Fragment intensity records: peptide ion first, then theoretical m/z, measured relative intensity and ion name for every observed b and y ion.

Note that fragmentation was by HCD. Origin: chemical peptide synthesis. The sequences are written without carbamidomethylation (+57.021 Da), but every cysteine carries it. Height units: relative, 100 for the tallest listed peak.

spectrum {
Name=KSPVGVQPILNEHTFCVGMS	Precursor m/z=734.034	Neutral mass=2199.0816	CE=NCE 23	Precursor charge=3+
mass & relative abundance & assignment \\
106.050 & 6 & y1 \\
237.090 & 7 & y2 \\
294.112 & 5 & y3 \\
348.706 & 2 & b7++ \\
393.180 & 3 & y4 \\
397.232 & 1 & b8++ \\
453.774 & 2 & b9++ \\
510.316 & 1 & b10++ \\
553.211 & 1 & y5 \\
568.345 & 2 & b6 \\
696.404 & 3 & b7 \\
750.912 & 1 & b14++ \\
824.446 & 7 & b15++ \\
904.462 & 21 & b16++ \\
953.996 & 29 & b17++ \\
982.507 & 100 & b18++ \\
1048.027 & 9 & b19++ \\
}

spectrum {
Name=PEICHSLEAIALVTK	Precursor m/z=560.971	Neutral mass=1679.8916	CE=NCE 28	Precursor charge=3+
mass & relative abundance & assignment \\
147.113 & 25 & y1 \\
227.103 & 51 & b2 \\
248.160 & 58 & y2 \\
319.142 & 44 & b5++ \\
322.721 & 5 & y6++ \\
340.187 & 7 & b3 \\
347.229 & 25 & y3 \\
362.658 & 100 & b6++ \\
419.200 & 32 & b7++ \\
460.313 & 24 & y4 \\
483.721 & 81 & b8++ \\
500.217 & 7 & b4 \\
519.240 & 89 & b9++ \\
522.819 & 2 & y10++ \\
531.350 & 71 & y5 \\
575.782 & 28 & b10++ \\
591.348 & 20 & y11++ \\
611.300 & 52 & b11++ \\
637.276 & 19 & b5 \\
644.434 & 40 & y6 \\
667.842 & 9 & b12++ \\
671.363 & 24 & y12++ \\
715.471 & 71 & y7 \\
717.376 & 11 & b13++ \\
724.308 & 18 & b6 \\
727.905 & 52 & y13++ \\
792.427 & 51 & y14++ \\
837.392 & 7 & b7 \\
844.514 & 72 & y8 \\
957.598 & 26 & y9 \\
966.435 & 9 & b8 \\
1037.472 & 21 & b9 \\
1044.630 & 16 & y10 \\
1150.556 & 3 & b10 \\
1181.689 & 6 & y11 \\
1221.593 & 8 & b11 \\
1334.677 & 3 & b12 \\
}

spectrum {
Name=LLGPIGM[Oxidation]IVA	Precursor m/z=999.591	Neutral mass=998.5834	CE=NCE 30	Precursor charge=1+
mass & relative abundance & assignment \\
189.123 & 3 & y2 \\
227.175 & 7 & b2 \\
284.197 & 19 & b3 \\
302.207 & 9 & y3 \\
381.250 & 50 & b4 \\
449.243 & 8 & y4 \\
494.334 & 34 & b5 \\
506.264 & 9 & y5 \\
551.355 & 27 & b6 \\
698.391 & 100 & b7 \\
716.401 & 44 & y7 \\
773.423 & 88 & y8 \\
811.475 & 65 & b8 \\
886.507 & 6 & y9 \\
910.543 & 29 & b9 \\
}

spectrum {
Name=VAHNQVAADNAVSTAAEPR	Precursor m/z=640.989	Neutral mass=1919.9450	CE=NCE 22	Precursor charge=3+
mass & relative abundance & assignment \\
272.172 & 11 & y2 \\
322.672 & 2 & y6++ \\
366.188 & 3 & y7++ \\
401.214 & 7 & y3 \\
415.722 & 4 & y8++ \\
453.725 & 3 & b9++ \\
472.251 & 25 & y4 \\
510.746 & 24 & b10++ \\
543.289 & 18 & y5 \\
546.265 & 100 & b11++ \\
550.273 & 2 & b5 \\
595.799 & 33 & b12++ \\
639.315 & 11 & b13++ \\
644.336 & 21 & y6 \\
649.342 & 4 & b6 \\
689.839 & 2 & b14++ \\
720.379 & 4 & b7 \\
725.358 & 6 & b15++ \\
731.368 & 85 & y7 \\
760.876 & 5 & b16++ \\
791.416 & 4 & b8 \\
825.398 & 4 & b17++ \\
830.437 & 29 & y8 \\
901.474 & 3 & y9 \\
906.443 & 4 & b9 \\
1015.517 & 2 & y10 \\
1020.486 & 4 & b10 \\
1091.523 & 21 & b11 \\
1190.591 & 5 & b12 \\
}